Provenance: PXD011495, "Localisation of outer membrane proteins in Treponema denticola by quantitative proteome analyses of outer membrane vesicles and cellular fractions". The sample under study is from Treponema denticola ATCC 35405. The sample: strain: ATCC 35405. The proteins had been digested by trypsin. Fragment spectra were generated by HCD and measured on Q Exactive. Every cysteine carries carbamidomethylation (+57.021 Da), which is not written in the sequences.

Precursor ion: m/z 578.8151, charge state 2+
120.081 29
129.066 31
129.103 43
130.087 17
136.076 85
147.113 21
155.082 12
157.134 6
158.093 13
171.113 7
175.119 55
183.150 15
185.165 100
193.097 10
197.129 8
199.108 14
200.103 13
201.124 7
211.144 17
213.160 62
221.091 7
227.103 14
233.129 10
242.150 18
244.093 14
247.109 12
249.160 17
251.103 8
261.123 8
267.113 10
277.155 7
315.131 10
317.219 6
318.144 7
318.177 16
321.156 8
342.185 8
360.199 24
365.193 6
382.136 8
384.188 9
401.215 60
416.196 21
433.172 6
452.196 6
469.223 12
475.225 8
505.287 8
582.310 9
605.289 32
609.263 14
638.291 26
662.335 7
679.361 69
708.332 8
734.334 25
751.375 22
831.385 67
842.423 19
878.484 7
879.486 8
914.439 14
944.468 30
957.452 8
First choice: VILSEVDPER 90%
Modified residues: none
Elemental formula: C50H85N13O18
Error: +1.8 ppm
Explained intensity: 33%
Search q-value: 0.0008
Source protein: Sorbitol dehydrogenase, putative (TDE_0075, Q73RL3)
Residues the ladder does not order: V1-I2, S4-D7, P8-E9
Annotation:
185.165 → a2
831.385 → y7
213.160 → b2
401.215 → y3
175.119 → y1
944.468 → y8
416.196 → y7 2+
158.093 → y1-NH3
384.188 → y3-NH3